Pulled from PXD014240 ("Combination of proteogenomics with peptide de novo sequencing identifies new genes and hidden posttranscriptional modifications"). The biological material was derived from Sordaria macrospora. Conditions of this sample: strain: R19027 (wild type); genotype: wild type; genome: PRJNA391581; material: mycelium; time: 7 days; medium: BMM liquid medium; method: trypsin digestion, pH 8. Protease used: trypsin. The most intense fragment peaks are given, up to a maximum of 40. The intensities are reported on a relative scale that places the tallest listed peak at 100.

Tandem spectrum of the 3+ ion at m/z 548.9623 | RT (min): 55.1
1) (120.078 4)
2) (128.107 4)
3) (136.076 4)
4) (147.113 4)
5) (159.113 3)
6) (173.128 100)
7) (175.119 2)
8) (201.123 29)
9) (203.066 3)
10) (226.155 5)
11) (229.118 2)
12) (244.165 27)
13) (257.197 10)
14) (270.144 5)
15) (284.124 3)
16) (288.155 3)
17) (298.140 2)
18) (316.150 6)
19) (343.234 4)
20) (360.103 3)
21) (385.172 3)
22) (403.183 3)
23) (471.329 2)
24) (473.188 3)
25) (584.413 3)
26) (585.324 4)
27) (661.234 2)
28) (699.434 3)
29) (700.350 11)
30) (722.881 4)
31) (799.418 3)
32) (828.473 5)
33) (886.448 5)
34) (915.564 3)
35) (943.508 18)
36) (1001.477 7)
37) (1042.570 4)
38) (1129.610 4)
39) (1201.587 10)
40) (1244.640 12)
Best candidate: SLSLDSVDEDLKVPK
Posterior probability: 99%
Also possible: none in contention
Modifications: none
Elemental formula: C71H121N17O27
Backbone bonds with an ion: 12 of 14
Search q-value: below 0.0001
From protein: Uncharacterized protein (SMACR_00544, A0A8S9A2Y2)
Order taken from the database: S1-L2, D8-E9
Marked peaks:
1) (120.078 4) [unassigned]
2) (128.107 4) [unassigned]
3) (136.076 4) [unassigned]
4) (147.113 4) [y1]
5) (159.113 3) [unassigned]
6) (173.128 100) [a2]
7) (175.119 2) [unassigned]
8) (201.123 29) [b2]
9) (203.066 3) [int DS]
10) (226.155 5) [y2-H2O]
11) (229.118 2) [int LD]
12) (244.165 27) [y2]
13) (257.197 10) [unassigned]
14) (270.144 5) [b3-H2O]
15) (284.124 3) [unassigned]
16) (288.155 3) [b3]
17) (298.140 2) [int SLD-H2O]
18) (316.150 6) [int SLD]
19) (343.234 4) [y3]
20) (360.103 3) [int DED]
21) (385.172 3) [unassigned]
22) (403.183 3) [int SLDS]
23) (471.329 2) [y4]
24) (473.188 3) [int DEDL]
25) (584.413 3) [y5]
26) (585.324 4) [unassigned]
27) (661.234 2) [unassigned]
28) (699.434 3) [y6]
29) (700.350 11) [unassigned]
30) (722.881 4) [y13^2]
31) (799.418 3) [unassigned]
32) (828.473 5) [unassigned]
33) (886.448 5) [unassigned]
34) (915.564 3) [unassigned]
35) (943.508 18) [y8]
36) (1001.477 7) [unassigned]
37) (1042.570 4) [y9]
38) (1129.610 4) [y10]
39) (1201.587 10) [unassigned]
40) (1244.640 12) [y11]